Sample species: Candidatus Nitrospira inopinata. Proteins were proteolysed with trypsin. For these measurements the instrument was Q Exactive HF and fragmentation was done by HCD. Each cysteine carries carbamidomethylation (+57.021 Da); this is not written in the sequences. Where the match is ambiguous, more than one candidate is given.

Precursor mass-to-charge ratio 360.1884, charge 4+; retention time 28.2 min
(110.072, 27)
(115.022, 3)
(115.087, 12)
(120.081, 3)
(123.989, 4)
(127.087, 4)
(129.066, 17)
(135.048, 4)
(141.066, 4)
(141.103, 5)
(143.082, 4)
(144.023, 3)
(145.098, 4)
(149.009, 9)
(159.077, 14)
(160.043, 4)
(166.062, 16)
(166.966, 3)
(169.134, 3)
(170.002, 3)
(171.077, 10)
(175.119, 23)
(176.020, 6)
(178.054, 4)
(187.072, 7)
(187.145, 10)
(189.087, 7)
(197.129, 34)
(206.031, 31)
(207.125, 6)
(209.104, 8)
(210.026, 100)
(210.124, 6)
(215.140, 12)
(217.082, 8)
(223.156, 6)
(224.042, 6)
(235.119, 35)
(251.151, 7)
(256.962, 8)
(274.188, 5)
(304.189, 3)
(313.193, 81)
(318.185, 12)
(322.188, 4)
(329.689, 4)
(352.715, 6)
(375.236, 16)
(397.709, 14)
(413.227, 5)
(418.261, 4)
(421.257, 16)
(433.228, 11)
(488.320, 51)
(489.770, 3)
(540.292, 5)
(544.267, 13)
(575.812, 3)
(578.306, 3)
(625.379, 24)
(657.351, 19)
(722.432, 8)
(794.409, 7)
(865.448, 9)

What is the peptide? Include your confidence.
* TDAATIAHLMTHR (high, 99%)

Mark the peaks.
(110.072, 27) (immonium H)
(115.022, 3) (?)
(115.087, 12) (?)
(120.081, 3) (?)
(123.989, 4) (?)
(127.087, 4) (?)
(129.066, 17) (?)
(135.048, 4) (?)
(141.066, 4) (?)
(141.103, 5) (?)
(143.082, 4) (?)
(144.023, 3) (?)
(145.098, 4) (?)
(149.009, 9) (?)
(159.077, 14) (?)
(160.043, 4) (?)
(166.062, 16) (?)
(166.966, 3) (?)
(169.134, 3) (?)
(170.002, 3) (?)
(171.077, 10) (?)
(175.119, 23) (y1)
(176.020, 6) (?)
(178.054, 4) (?)
(187.072, 7) (?)
(187.145, 10) (?)
(189.087, 7) (a2)
(197.129, 34) (?)
(206.031, 31) (?)
(207.125, 6) (?)
(209.104, 8) (?)
(210.026, 100) (?)
(210.124, 6) (?)
(215.140, 12) (?)
(217.082, 8) (b2)
(223.156, 6) (?)
(224.042, 6) (?)
(235.119, 35) (?)
(251.151, 7) (?)
(256.962, 8) (?)
(274.188, 5) (?)
(304.189, 3) (?)
(313.193, 81) (?)
(318.185, 12) (?)
(322.188, 4) (?)
(329.689, 4) (?)
(352.715, 6) (?)
(375.236, 16) (?)
(397.709, 14) (y6(2+))
(413.227, 5) (y3)
(418.261, 4) (?)
(421.257, 16) (?)
(433.228, 11) (y7(2+))
(488.320, 51) (?)
(489.770, 3) (y8(2+))
(540.292, 5) (y9(2+))
(544.267, 13) (y4)
(575.812, 3) (y10(2+))
(578.306, 3) (?)
(625.379, 24) (?)
(657.351, 19) (y5)
(722.432, 8) (?)
(794.409, 7) (y6)
(865.448, 9) (y7)

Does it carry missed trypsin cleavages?
Count: 0.

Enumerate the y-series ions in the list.
y1, y3, y4, y5, y6, y7, y8, y9 and y10.